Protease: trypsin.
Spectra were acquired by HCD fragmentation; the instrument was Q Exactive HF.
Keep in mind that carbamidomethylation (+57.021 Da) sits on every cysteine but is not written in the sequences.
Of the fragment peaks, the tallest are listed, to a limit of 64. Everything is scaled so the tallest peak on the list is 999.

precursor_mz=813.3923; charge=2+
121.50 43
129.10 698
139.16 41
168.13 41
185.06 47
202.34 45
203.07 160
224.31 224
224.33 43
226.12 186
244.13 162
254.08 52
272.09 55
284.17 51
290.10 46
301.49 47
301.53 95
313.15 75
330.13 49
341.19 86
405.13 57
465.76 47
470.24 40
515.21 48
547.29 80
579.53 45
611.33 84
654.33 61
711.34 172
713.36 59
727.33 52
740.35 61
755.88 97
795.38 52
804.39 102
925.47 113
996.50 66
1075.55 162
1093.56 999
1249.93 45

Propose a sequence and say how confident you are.
DSSDKPALTGPSEGHK, probability 0.99

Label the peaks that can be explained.
129.10 [y1-H2O]; 185.06 [b2-H2O]; 203.07 [b2]; 244.13 [int(DK)]; 272.09 [b3-H2O]; 284.17 [y2]; 290.10 [b3]; 341.19 [y3]; 405.13 [b4]; 470.24 [y4]; 515.21 [b5-H2O]; 547.29 [y11^2]; 611.33 [y12^2]; 654.33 [y6]; 711.34 [y7]; 740.35 [b15^2]; 755.88 [y15^2]; 804.39 [parent-H2O^2]; 925.47 [y9]; 996.50 [y10]; 1075.55 [y11-H2O]; 1093.56 [y11]

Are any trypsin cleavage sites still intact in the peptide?
None present.

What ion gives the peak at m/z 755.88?
The annotation at m/z 755.88 is y15^2, which stands for the last 15 residues (SSDKPALTGPSEGHK), charge 2+.